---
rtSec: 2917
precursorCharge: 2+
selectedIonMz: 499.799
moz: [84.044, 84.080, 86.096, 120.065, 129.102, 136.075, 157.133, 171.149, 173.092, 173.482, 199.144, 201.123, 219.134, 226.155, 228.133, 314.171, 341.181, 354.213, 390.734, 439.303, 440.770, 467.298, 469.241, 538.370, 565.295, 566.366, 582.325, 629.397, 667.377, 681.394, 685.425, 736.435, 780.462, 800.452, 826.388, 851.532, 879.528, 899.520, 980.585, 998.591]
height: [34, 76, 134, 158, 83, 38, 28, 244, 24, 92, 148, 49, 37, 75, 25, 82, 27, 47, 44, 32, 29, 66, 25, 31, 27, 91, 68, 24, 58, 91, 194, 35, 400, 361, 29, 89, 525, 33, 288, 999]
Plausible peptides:
- VVDPKQLVT | near certain, 99%
PTMs: none
Bond coverage: 6 of 8
Protein's organism: Homo sapiens
Observed mass: 997.583 Da
Order taken from the database: P4-Q6
Peaks accounted for: {"y1": 120.065, "y2": 219.134, "y6": 685.425, "y7": 800.452, "y8": 899.520, "b2": 199.144, "b3": 314.171, "b6": 667.377, "b7": 780.462, "b7++": 390.734, "b8": 879.528, "y2-H2O": 201.123, "a2": 171.149, "a8": 851.532, "prec": 998.591, "internal-PK": 226.155, "internal-DPK": 341.181, "internal-PKQ": 354.213, "internal-PKQL": 467.298, "internal-DPKQ": 469.241, "internal-PKQLV": 566.366, "imm. Q-NH3": 84.044, "imm. K-NH3": 84.080, "imm. L/I": 86.096}

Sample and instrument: The sample was taken from Homo sapiens. Sample details: run type: fraction series; strain: SK-N-MC expressing HLA-A*02:01; material: cells; health: Ewing sarcoma; treatment: untreated; extract: HLA class I peptides (bb7.2 immunoprecipitation); fraction: 5. The peptides went into the measurement without being digested by a protease. Recorded on Orbitrap Fusion.